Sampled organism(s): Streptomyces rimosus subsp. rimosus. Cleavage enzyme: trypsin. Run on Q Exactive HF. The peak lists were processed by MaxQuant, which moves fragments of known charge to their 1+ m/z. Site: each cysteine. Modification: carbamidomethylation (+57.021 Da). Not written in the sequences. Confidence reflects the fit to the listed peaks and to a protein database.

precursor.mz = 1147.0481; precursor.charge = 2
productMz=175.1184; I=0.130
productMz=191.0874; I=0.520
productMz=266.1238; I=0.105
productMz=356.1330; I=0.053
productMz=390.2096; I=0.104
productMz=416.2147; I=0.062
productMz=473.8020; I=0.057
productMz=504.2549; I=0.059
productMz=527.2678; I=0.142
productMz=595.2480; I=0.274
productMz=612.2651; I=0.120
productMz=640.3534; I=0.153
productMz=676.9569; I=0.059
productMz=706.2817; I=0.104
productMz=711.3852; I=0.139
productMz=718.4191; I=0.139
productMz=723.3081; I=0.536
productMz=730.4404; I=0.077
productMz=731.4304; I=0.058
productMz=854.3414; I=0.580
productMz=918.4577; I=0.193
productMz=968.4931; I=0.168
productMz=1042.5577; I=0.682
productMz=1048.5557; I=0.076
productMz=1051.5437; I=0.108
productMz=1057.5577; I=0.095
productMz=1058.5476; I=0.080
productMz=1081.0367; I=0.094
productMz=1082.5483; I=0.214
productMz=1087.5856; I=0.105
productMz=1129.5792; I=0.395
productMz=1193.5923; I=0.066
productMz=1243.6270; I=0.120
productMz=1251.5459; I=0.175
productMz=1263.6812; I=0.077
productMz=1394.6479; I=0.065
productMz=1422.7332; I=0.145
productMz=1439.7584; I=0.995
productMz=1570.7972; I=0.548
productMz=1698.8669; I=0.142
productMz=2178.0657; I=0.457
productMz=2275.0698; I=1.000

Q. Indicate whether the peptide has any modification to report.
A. Yes, specifically deamidation on N1.

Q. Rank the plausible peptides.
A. N[Deamidated]GGEVHQMPVNSPPHAIHGTGR
Conf.: 95%
Also possible: nothing close

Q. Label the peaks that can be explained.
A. y1 = 175.1184 | y4 = 390.2096 | y5 = 527.2678 | y6 = 640.3534 | y7 = 711.3852 | y10 = 1042.5577 | y11 = 1129.5792 | y12 = 1243.6270 | y14 = 1439.7584 | y15 = 1570.7972 | y16 = 1698.8669 | y17 2+ = 918.4577 | y21 = 2178.0657 | b6 = 595.2480 | b7 = 723.3081 | b8 = 854.3414 | b12 = 1251.5459 | y14-NH3 = 1422.7332 | y21-NH3 2+ = 1081.0367 | b7-NH3 = 706.2817 | int HQ = 266.1238